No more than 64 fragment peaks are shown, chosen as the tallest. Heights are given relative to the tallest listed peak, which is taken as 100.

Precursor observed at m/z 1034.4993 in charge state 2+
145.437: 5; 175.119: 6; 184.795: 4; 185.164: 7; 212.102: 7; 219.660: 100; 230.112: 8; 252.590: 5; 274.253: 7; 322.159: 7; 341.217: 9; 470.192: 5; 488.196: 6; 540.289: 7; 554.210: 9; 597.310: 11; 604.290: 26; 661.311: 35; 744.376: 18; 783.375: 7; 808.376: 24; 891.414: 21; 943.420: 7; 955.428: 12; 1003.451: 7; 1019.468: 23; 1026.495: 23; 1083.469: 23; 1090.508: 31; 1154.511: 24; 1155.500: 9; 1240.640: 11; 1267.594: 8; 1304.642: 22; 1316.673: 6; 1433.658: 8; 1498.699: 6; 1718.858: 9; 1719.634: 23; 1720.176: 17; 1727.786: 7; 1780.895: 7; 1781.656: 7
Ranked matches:
1. LVQTEETLAQM[Oxidation]FGPGQM[Oxidation]R	high
Mods: oxidation on M11 and oxidation on M17
Formula: C87H142N24O30S2
Matched intensity: 50%
Backbone bonds with an ion: 10 of 17
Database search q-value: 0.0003
Measured neutral mass: 2066.984 Da
Order not shown by the fragments: L1-Q3, T4-T7, P14-Q16
Identified fragments: y6 661.311, y10-CH4SO 1090.508, y5 604.290, y10 1154.511, y7 808.376, y9 1083.469, y12-CH4SO 1304.642, y8-CH4SO 891.414, y7-CH4SO 744.376, y8 955.428, y6-CH4SO 597.310, b3 341.217, y11 1267.594, internal GPG 212.102, b7-H2O 783.375, y15 1727.786, y2 322.159, y5-CH4SO 540.289, a2 185.164, y1 175.119

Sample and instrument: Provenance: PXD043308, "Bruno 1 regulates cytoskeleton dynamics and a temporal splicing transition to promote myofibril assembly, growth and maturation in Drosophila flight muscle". The material is from Drosophila melanogaster. Conditions of this sample: material: flight muscle. Enzyme: trypsin. The measurements used Q Exactive HF as the mass spectrometer and HCD for fragmentation.